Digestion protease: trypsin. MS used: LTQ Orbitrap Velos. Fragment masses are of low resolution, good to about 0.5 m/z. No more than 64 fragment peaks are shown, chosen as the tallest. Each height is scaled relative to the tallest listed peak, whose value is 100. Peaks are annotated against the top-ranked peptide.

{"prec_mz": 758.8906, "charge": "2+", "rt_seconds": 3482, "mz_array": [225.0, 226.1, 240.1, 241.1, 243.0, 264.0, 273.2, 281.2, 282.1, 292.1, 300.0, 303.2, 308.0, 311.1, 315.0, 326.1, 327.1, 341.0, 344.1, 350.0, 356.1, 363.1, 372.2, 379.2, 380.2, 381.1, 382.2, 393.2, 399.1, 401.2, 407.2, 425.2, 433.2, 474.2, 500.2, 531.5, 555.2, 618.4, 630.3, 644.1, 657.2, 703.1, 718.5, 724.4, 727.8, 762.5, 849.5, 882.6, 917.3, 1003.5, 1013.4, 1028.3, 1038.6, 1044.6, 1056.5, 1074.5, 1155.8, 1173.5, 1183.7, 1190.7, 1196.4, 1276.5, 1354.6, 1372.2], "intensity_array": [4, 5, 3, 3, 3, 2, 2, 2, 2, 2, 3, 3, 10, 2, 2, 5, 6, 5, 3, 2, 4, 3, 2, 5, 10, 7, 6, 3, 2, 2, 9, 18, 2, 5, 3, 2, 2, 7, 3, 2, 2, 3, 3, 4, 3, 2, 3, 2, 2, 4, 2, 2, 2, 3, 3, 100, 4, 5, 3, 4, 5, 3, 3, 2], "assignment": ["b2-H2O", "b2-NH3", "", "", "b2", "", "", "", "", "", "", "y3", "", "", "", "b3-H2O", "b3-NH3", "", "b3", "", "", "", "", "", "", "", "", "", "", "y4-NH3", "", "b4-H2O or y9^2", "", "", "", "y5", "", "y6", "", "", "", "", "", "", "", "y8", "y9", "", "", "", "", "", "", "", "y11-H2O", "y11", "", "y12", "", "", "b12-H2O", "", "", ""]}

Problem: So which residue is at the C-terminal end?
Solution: K (lysine).

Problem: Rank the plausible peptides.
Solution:
1) QNTVPQSGSSIDGVK, 0.99

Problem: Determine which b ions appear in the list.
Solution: b2 and b3.

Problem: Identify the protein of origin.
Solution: Transketolase (LDHU3_24.2610, A0A6J8FD12), residues 519 to 533; number of other genes with the same peptide: 1.

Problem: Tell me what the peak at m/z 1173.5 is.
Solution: The ion y12 accounts for m/z 1173.5: the last 12 residues (VPQSGSSIDGVK), charge 1+.